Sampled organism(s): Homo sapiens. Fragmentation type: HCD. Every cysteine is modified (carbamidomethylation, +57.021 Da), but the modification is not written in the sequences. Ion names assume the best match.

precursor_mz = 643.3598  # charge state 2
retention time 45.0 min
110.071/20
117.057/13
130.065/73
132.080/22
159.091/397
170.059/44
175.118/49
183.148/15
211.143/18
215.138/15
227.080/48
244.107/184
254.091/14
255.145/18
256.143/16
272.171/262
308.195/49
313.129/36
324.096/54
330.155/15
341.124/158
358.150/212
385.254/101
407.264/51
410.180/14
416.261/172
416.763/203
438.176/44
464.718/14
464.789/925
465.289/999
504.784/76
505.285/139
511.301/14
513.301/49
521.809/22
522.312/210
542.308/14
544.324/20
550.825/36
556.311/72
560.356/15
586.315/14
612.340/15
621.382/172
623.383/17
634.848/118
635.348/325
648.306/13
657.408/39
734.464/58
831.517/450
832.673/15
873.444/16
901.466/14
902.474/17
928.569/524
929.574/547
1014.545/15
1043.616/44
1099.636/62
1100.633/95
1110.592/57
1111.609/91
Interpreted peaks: 110.071 [imm. H]; 159.091 [imm. W]; 175.118 [y_1]; 183.148 [int. PI-CO]; 211.143 [int. PI]; 244.107 [b_2]; 255.145 [y_2-NH3]; 272.171 [y_2]; 308.195 [int. PPI]; 330.155 [a_3]; 341.124 [b_3-NH3]; 358.150 [b_3]; 385.254 [y_3]; 407.264 [int. PPIV]; 416.261 [y_7++]; 438.176 [b_4-NH3]; 464.789 [y_8++]; 465.289 [y_8++ iso1]; 505.285 [y_4-NH3]; 513.301 [y_9-NH3++]; 521.809 [y_9++]; 522.312 [y_4]; 544.324 [int. PPIVH]; 560.356 [int. PIVHI]; 621.382 [y_5]; 634.848 [prec-NH3++]; 648.306 [b_6-NH3]; 657.408 [int. PPIVHI]; 734.464 [y_6]; 831.517 [y_7]; 901.466 [b_8]; 928.569 [y_8]; 929.574 [y_8 iso1]; 1014.545 [b_9]; 1099.636 [y_10]; 1111.609 [b_10]
ID: WGNPPIVHIPR, firm, 99%
Modifications: none | Elemental formula: C61H92N18O13 | Share of listed intensity explained: 82% | Residues the ladder does not order: none